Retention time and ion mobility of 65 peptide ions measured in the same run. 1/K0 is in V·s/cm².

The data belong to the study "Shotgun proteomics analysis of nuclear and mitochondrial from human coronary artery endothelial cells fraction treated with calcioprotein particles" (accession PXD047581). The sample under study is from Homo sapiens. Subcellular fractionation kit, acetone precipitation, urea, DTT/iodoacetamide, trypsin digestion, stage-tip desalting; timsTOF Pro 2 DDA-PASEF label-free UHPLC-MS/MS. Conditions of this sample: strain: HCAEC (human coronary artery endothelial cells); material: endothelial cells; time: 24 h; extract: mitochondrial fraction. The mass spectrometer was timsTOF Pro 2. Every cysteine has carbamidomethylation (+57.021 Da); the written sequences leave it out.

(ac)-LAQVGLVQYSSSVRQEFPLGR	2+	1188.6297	43.6	1.398
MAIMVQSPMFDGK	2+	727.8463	37.9	0.982
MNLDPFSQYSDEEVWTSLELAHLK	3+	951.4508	51.2	1.140
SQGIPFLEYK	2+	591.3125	36.4	0.925
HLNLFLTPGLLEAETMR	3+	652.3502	47.6	0.939
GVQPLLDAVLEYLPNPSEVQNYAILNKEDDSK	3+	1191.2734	53.3	1.140
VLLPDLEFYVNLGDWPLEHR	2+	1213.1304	52.7	1.373
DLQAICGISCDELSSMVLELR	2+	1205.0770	51.9	1.292
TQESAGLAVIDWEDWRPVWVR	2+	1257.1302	51.0	1.424
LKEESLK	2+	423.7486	7.3	0.762
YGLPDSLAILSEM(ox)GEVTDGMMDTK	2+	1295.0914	49.7	1.329
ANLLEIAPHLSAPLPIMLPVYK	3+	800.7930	52.1	0.961
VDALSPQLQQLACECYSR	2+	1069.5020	37.4	1.188
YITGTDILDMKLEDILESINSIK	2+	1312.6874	53.5	1.363
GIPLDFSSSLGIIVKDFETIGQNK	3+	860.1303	53.7	0.966
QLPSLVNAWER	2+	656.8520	25.5	0.939
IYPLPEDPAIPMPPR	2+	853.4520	43.5	1.067
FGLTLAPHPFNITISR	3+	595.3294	44.2	0.816
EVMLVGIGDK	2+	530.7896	28.5	0.871
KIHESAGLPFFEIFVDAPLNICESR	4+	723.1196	51.7	0.841
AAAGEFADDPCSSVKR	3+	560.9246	13.6	0.810
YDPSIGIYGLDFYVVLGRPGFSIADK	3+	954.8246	52.3	1.063
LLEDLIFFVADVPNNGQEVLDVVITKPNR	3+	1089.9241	53.7	1.247
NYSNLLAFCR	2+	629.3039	32.7	0.922
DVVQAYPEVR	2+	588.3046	20.7	0.890
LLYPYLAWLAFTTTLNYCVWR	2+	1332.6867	54.5	1.386
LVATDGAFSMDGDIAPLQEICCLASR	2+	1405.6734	51.4	1.396
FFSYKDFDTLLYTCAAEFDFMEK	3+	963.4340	52.7	1.042
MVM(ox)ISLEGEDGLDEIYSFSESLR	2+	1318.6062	51.8	1.336
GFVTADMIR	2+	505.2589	27.2	0.837
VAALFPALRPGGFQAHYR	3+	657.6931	34.2	0.941
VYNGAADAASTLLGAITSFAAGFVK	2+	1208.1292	54.5	1.318
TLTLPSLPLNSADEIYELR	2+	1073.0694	50.7	1.242
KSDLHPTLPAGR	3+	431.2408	10.7	0.802
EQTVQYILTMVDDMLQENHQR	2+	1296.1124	53.1	1.479
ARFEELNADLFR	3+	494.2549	32.6	0.787
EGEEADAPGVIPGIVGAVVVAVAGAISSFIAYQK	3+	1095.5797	54.9	1.257
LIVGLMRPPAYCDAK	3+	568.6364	31.7	0.869
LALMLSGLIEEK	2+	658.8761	45.8	0.974
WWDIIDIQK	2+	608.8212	45.3	0.908
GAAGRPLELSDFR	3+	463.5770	23.2	0.770
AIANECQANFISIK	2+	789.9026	29.0	1.037
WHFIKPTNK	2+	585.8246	12.2	0.904
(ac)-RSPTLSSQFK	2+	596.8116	17.2	0.900
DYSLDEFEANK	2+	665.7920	28.3	0.915
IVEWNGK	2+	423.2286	13.0	0.751
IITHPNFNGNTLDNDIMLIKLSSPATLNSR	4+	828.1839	45.3	1.013
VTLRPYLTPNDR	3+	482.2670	21.2	0.746
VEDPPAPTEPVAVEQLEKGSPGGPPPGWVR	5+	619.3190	32.7	0.945
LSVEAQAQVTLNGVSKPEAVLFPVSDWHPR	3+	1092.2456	45.9	1.246
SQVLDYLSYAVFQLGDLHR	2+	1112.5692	52.1	1.341
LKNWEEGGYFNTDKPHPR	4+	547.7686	17.0	0.822
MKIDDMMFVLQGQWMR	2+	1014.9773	50.2	1.198
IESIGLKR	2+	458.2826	11.4	0.800
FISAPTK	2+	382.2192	11.7	0.743
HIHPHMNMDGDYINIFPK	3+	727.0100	31.5	0.938
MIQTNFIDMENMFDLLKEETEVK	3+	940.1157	52.4	1.116
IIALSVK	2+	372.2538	21.0	0.735
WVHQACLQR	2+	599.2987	10.4	0.903
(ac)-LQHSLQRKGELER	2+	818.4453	52.1	1.164
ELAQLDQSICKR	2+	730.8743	17.7	1.027
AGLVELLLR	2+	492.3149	45.0	0.842
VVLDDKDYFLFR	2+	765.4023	39.3	1.064
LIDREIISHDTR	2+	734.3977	13.8	1.014
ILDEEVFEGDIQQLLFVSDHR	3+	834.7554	51.6	1.016